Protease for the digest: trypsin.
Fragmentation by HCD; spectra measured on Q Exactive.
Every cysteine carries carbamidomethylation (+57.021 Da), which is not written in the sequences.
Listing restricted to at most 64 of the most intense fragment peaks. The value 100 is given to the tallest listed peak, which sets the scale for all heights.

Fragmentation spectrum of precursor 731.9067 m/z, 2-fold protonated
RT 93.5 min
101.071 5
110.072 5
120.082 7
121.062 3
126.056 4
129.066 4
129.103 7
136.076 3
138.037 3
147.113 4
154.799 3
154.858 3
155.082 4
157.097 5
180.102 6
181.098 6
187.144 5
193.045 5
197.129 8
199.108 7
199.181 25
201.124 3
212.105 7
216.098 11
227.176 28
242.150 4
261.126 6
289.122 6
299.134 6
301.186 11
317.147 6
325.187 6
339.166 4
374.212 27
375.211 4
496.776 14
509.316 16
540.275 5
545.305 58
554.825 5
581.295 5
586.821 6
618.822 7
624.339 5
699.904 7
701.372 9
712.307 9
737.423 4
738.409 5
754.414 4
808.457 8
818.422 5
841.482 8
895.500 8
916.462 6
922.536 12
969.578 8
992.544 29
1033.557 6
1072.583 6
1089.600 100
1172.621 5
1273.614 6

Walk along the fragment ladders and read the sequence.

The neutral mass calculated from the precursor m/z 731.9067 and charge 2+ is 1461.799 Da.

y series, read from the C-terminus, starting from water plus a proton (19.018):
y ion 509.316: +490.298 = a gap, not read here
y ion 624.339: +115.023 = D
y ion 737.423: +113.084 = L/I
y ion 808.457: +71.034 = A
y ion 895.500: +87.043 = S
y ion 992.544: +97.044 = P
y ion 1089.600: +97.056 = P
Last y -> MH+ (whole peptide): 373.21 = a gap, not read here

b-ion ladder, read starting at the N-terminus, from a single proton (1.007):
b2 227.176: +226.169 = maybe L/I + L/I
b3 374.212: +147.036 = M(+15.99)

These singly charged ions give only part of the sequence: <226.169>M(ox)PPSALD<490.298>. Leu and Ile weigh the same, so both are written L.

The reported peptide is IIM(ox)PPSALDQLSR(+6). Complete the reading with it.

226.169: II, 226.168 by calculation
490.298: QLSR(+6), 490.296 by calculation
Calculated mass 1461.796 Da; observed 1461.799 Da.

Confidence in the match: very strong, 99%
Matched peaks:
- immonium Q, 101.07
- a(2), 199.18
- internal LS, 201.12
- b(2), 227.18
- internal QL, 242.15
- internal IM(ox), 261.13
- b(3), 374.21
- y(9)++, 496.78
- y(4), 509.32
- y(10)++, 545.31
- internal PPSALD, 581.30
- y(11)-CH4SO++, 586.82
- y(11)++, 618.82
- y(5), 624.34
- precursor-CH4SO++, 699.90
- y(6), 737.42
- y(7), 808.46
- y(8), 895.50
- y(9), 992.54
- y(10)-NH3, 1072.58
- y(10), 1089.60